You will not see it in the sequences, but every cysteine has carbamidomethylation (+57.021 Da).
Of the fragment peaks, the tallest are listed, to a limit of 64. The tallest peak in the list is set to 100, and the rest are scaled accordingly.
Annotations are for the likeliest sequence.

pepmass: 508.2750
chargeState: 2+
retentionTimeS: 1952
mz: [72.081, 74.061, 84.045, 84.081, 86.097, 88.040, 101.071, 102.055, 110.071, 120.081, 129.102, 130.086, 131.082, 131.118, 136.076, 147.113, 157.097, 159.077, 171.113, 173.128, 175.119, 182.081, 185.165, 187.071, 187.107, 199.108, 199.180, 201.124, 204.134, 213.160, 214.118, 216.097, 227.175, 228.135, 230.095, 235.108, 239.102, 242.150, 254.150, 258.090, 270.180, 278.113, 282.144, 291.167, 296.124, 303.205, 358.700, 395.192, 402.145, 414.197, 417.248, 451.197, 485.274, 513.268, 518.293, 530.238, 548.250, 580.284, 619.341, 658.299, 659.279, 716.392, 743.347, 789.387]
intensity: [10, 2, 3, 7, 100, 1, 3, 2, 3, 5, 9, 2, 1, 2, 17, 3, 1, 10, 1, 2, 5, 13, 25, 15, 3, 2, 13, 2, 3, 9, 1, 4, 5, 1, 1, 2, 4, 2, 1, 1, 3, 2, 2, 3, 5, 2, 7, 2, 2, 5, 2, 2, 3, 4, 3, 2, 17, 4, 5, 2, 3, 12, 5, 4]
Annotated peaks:
147.113: y1 +K
204.134: y2 +G
303.205: y3 +V
417.248: y4 +N
518.293: y5 +T
619.341: y6 +T
716.392: y7 +P
358.700: y7(2+)
187.071: b2 +DA
129.102: y1-H2O
130.086: y1-NH3
187.107: y2-NH3
282.144: b3-H2O
88.040: a1
159.077: a2
157.097: internal VG
171.113: internal PT-CO
199.108: internal PT
214.118: internal NV
216.097: internal TN
414.197: internal PTTN
513.268: internal PTTNV
72.081: imm V
74.061: imm T
84.081: imm K-NH3
86.097: imm L/I
Sequences that fit:
#1 DALPTTNVGK - 99%
Theoretical neutral mass: 1014.5346 Da; Bond coverage: 8 of 9; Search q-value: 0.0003; Neutral mass: 1014.535 Da; Order taken from the database: D1-A2

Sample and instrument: The proteins were cleaved with trypsin. Acquired on Q Exactive with HCD.